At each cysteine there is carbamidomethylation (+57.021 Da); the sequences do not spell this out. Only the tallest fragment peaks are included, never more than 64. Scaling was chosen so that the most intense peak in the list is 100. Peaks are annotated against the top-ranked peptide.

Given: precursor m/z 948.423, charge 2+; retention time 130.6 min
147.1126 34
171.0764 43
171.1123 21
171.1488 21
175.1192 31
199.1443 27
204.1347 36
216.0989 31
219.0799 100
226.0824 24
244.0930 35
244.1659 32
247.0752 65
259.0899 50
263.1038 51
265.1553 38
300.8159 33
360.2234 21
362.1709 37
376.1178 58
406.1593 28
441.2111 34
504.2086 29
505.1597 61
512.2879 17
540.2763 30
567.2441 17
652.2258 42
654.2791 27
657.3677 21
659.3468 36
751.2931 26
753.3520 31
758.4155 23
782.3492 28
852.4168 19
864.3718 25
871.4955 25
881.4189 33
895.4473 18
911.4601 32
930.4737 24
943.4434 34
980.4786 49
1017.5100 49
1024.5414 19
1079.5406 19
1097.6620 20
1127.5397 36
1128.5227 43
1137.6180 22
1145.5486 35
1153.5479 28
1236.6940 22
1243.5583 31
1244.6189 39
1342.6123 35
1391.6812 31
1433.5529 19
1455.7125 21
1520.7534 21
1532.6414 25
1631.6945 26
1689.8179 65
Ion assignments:
mz,ion
265.1553,y2
657.3677,y6
930.4737,y9
1017.5100,y10
1145.5486,y11
1244.6189,y12
1391.6812,y13
1520.7534,y14
247.0752,b2
376.1178,b3
505.1597,b4
652.2258,b5
751.2931,b6
1433.5529,b13
1532.6414,b14
1631.6945,b15
1127.5397,y11-18
1128.5227,y11-17
219.0799,a2
406.1593,internal-EEF
Peptide candidates:
1. DMEEFVQSSGEHGVVVF	90%
Mods: none | Theoretical neutral mass: 1894.8407 Da | Bond coverage: 11 of 16 | Measured neutral mass: 1894.831 Da | Residues whose order the peaks leave open: D1-M2, S9-E11, H12-G13, V16-F17

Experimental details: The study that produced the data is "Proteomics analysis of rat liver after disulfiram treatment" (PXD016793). Biological source: Rattus norvegicus. Experimental condition: strain: Sprague-Dawley; material: liver; treatment: disulfiram; dose: 100 mg/kg body weight; medium: standard diet; time: 12 weeks. Proteolysis was carried out with trypsin. Acquisition: HCD on Q Exactive.